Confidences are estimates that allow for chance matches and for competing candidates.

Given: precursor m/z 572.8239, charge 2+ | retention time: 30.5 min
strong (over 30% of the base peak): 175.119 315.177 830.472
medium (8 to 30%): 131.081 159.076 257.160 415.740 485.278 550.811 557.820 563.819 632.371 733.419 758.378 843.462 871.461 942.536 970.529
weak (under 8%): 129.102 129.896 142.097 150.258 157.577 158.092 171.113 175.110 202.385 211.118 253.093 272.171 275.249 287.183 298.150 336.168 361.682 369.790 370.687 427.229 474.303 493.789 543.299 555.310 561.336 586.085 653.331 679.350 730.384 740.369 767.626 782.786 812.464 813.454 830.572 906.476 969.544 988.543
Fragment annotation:
y1	175.119
y4	474.303
y5	561.336
y6	632.371
y7	733.419
y8	830.472
y8++	415.740
y9++	493.789
b2	159.076
b3	315.177
b8	758.378
b9	871.461
b10	970.529
y1-NH3	158.092
y2-NH3	257.160
y8-H2O	812.464
y9-NH3	969.544
y9-NH3++	485.278
b3-NH3	298.150
b7-H2O	653.331
b8-H2O	740.369
b8-H2O++	370.687
b9-H2O++	427.229
a2	131.081
a3	287.183
a8	730.384
a9	843.462
a10	942.536
precursor-H2O++	563.819
Sequence: SARPTASSLVR (prob. 99%)
PTMs: none
Molecular formula: C47H85N17O16
Monoisotopic mass: 1143.6360 Da
Share of listed intensity explained: 81%
Cleavages seen: 9 of 10
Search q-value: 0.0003
Measured neutral mass: 1143.633 Da
Order taken from the database: S1-A2

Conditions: Species: Marchantia polymorpha. Cleavage enzyme: trypsin. The measurements used Orbitrap Exploris 480 as the mass spectrometer and HCD for fragmentation.